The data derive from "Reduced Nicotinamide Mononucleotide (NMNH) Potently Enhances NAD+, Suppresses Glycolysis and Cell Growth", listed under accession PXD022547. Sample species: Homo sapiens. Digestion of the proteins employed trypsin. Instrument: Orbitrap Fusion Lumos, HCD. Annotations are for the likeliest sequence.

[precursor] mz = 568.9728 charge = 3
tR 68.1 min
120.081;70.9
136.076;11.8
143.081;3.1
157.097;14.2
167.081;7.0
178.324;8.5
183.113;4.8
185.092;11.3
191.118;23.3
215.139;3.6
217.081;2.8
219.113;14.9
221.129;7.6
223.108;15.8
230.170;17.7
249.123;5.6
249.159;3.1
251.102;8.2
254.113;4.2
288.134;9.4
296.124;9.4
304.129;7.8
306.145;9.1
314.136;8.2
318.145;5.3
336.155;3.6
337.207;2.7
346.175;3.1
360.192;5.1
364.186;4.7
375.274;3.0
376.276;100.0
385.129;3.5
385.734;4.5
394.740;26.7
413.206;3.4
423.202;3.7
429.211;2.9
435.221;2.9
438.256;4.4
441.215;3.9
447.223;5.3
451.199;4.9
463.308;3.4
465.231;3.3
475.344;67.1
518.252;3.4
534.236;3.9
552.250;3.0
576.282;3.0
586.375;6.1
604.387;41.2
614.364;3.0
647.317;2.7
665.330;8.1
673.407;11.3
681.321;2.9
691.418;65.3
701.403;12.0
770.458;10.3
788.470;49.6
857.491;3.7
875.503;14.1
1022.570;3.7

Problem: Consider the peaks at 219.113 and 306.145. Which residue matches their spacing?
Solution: The separation is 87.032, consistent with serine (S) at residue mass 87.032.

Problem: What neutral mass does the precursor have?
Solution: (m/z − 1.00728) × 3 = 1703.897 Da.

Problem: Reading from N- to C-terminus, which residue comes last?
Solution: It is lysine (K).

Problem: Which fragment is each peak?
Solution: 376.28 is y1+, 475.34 is y2+, 604.39 is y3+, 691.42 is y4+, 788.47 is y5+, 394.74 is y5++, 875.50 is y6+, 438.26 is y6++, 1022.57 is y7+, 219.11 is b2+, 306.15 is b3+, 586.38 is y3-H2O+, 673.41 is y4-H2O+, 337.21 is y4-H2O++, 770.46 is y5-H2O+, 385.73 is y5-H2O++, 857.49 is y6-H2O+, 288.13 is b3-H2O+, 451.20 is b4-H2O+, 665.33 is b6-H2O+, 191.12 is a2+, 157.10 is internal SP-CO, 167.08 is internal SP-H2O, 185.09 is internal SP, 215.14 is internal LT, 217.08 is internal SE, 221.13 is internal TF-CO, 223.11 is internal SY-CO, 249.12 is internal TF, 251.10 is internal SY, 296.12 is internal PSE-H2O, 314.14 is internal PSE, 318.15 is internal TFS-H2O, 336.16 is internal TFS, 346.18 is internal SYL-H2O, 364.19 is internal SYL, 413.21 is internal PSEV, 435.22 is internal ASYL, 465.23 is internal SYLT, 120.08 is immonium F, 136.08 is immonium Y, 230.17 is whole tag

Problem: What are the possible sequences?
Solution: FASYLTFSPSEVK(+229.16) 99%

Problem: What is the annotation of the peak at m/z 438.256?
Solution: m/z 438.256 = y6++; the last 6 residues (SPSEVK), charge 2+.

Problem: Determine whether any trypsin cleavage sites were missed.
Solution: No missed cleavages.